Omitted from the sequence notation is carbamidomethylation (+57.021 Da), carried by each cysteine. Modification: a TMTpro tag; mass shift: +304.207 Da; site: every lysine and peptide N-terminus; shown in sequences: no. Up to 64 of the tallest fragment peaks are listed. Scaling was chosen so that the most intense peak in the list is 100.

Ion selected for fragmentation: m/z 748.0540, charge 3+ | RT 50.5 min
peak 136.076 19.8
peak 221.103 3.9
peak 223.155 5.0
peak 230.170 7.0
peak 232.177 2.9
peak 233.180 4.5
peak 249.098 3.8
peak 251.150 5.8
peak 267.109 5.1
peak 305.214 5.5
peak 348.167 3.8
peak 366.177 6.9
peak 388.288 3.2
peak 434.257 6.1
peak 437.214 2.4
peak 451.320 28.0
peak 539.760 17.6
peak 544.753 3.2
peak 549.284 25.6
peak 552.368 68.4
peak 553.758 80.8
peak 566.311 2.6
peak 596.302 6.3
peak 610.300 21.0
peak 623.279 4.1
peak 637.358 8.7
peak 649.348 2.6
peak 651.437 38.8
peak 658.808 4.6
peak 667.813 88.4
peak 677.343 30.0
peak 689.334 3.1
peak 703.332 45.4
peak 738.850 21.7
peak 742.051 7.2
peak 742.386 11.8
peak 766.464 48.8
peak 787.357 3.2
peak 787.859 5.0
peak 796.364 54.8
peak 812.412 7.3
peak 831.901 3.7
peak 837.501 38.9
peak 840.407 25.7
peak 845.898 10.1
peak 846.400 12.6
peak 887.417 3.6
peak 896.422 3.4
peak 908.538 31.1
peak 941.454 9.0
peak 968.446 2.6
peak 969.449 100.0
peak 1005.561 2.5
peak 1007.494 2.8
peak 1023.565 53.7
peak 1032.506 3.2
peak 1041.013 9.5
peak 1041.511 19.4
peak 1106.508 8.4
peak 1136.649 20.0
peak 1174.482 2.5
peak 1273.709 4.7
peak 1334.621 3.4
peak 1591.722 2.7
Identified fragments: y1 +K at 451.320; y2 +T at 552.368; y3 +V at 651.437; y4 +D at 766.464; y5 +A at 837.501; y6 +A at 908.538; y7 +D at 1023.565; y8 +L at 1136.649; y9 +H at 1273.709; y9^2 at 637.358; b1 +E at 434.257; b2 +D at 549.284; b3 +Q at 677.343; b4 +Y at 840.407; b5 +E at 969.449; b6 +H at 1106.508; b6^2 at 553.758; b7^2 +L at 610.300; b8 +D at 1334.621; b8^2 at 667.813; b9^2 +A at 703.332; b10^2 +A at 738.850; b11 +D at 1591.722; b11^2 at 796.364; b12^2 +V at 845.898; b13^2 +T at 896.422; y7-H2O at 1005.561; b6-H2O^2 at 544.753; b8-H2O^2 at 658.808; b11-H2O^2 at 787.357; b13-H2O^2 at 887.417; a3 at 649.348; a4 at 812.412; a5 at 941.454; precursor-H2O^3 at 742.051; precursor-NH3^3 at 742.386; int HL-CO at 223.155; int EH-H2O at 249.098; int HL at 251.150; int EH at 267.109; int HLD at 366.177; int HLDA at 437.214; imm(Y) at 136.076; whole tag at 305.214; b11-H2O^2 13C at 787.859; b12^2 13C at 846.400
Candidates, best first:
- EDQYEHLDAADVTK (99%)
Elemental formula: C85[13C]14H154N20[15N]4O34
Monoisotopic mass: 2241.1410 Da
Error: -0.4 ppm
Bond coverage: 13 of 13
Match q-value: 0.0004
Protein: Heat shock 70 kDa protein 4 (Hspa4, Q61316)
Organism: Mus musculus
Residues the ladder does not order: none

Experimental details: In terms of species, the sample is from Mus musculus. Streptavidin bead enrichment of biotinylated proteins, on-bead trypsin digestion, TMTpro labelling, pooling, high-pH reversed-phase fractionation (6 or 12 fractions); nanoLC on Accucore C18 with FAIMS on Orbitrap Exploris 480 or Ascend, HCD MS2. Sample details: extract: streptavidin-enriched biotinylated proteins; fraction: fraction 2. The sample was digested using trypsin. Fragmentation mode: HCD.